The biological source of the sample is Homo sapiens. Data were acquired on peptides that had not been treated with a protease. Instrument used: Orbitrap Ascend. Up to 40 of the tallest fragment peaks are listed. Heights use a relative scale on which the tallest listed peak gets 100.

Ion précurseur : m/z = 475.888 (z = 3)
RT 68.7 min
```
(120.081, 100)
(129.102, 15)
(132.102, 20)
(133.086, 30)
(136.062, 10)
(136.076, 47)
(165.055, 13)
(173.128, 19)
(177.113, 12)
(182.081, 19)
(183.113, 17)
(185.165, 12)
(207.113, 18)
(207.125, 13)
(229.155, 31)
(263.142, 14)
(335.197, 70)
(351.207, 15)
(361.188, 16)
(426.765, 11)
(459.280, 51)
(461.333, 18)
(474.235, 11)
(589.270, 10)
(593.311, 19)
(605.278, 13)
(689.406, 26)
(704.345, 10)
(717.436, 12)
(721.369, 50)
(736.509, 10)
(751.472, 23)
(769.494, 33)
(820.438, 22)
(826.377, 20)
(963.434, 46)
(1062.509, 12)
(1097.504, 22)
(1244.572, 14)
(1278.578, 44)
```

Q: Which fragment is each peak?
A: 182.081 y1, 826.377 y6, 963.434 y7, 1062.509 y8, 589.270 y9^2+, 1278.578 y10, 1244.572 b10, 120.081 immonium F, 136.076 immonium Y

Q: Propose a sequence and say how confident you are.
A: FTDVHIRDMEY
How sure: 0.99